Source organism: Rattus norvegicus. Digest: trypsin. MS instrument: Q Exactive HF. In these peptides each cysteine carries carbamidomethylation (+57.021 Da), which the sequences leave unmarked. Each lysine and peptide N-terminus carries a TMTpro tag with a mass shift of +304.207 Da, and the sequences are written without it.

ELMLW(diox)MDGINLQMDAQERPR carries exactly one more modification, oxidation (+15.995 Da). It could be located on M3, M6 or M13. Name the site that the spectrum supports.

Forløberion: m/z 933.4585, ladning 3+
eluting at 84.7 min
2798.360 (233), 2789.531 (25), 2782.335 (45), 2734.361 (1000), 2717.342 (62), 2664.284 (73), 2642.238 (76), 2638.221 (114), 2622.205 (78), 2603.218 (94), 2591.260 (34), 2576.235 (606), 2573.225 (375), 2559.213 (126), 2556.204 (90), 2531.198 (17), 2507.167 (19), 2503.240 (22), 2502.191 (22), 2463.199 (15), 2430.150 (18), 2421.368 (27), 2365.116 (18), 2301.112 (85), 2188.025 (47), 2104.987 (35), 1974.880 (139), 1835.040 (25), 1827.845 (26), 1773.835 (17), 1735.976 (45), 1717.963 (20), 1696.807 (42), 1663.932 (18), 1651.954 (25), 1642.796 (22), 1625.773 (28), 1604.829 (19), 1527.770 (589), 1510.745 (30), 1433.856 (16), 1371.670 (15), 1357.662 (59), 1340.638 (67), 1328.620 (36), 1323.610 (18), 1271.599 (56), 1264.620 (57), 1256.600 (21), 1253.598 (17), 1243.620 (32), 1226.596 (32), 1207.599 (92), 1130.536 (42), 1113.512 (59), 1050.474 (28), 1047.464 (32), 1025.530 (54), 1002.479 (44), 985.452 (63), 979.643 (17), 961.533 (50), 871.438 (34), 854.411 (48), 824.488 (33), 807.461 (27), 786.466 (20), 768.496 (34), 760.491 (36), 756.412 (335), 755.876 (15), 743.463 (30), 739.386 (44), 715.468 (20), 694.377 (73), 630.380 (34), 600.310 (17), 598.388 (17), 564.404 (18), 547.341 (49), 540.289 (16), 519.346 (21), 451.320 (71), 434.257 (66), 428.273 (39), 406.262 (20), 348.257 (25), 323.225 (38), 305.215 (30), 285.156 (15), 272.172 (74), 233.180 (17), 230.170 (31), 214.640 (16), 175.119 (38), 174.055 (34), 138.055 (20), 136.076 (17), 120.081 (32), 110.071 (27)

Supporting ion data: b3+ at 694.377, b5+ at 1025.530 and y17+ at 2104.987. Fit: M3, not M6. The fragment evidence, b3+ at 694.377, y11+ at 1357.662 and y13+ at 1527.770, agrees with M3 but not with M13. The modification resides on M3; written in full, ELM(ox)LW(diox)MDGINLQMDAQERPR.

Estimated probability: 0.90
Labelled peaks:
y13+ 1527.77
y6+ 756.41
prec+ 2798.36
y16-NH3+ 1974.88
b7-CH4SO+ 1207.60
y19-CH4SO+ 2301.11
y2+ 272.17
b3+ 694.38
y11-NH3+ 1340.64
b1+ 434.26
y8-NH3+ 985.45
y11+ 1357.66
y9-NH3+ 1113.51
b8-CH4SO+ 1264.62
b7+ 1271.60
b5+ 1025.53
b5-CH4SO+ 961.53
b2+ 547.34
y7-NH3+ 854.41
y18-CH4SO+ 2188.03
y8+ 1002.48
y6-NH3+ 739.39
y9+ 1130.54
y3+ 428.27
y1+ 175.12
b8+ 1328.62
y17+ 2104.99
b3-CH4SO+ 630.38
y7+ 871.44
y10+ 1243.62
y10-NH3+ 1226.60
tag ion 305.22
y13-NH3+ 1510.75
b4-CH4SO+ 743.46
y14-NH3+ 1625.77
b4+ 807.46
y14+ 1642.80
a2+ 519.35
a1+ 406.26
b11-CH4SO+ 1604.83
y19+ 2365.12
b7-H2O+ 1253.60
y15+ 1773.84
y3++ 214.64
y4-NH3+ 540.29
b18-CH4SO+ 2463.20
internal GIN 285.16
y13-NH3++ 755.88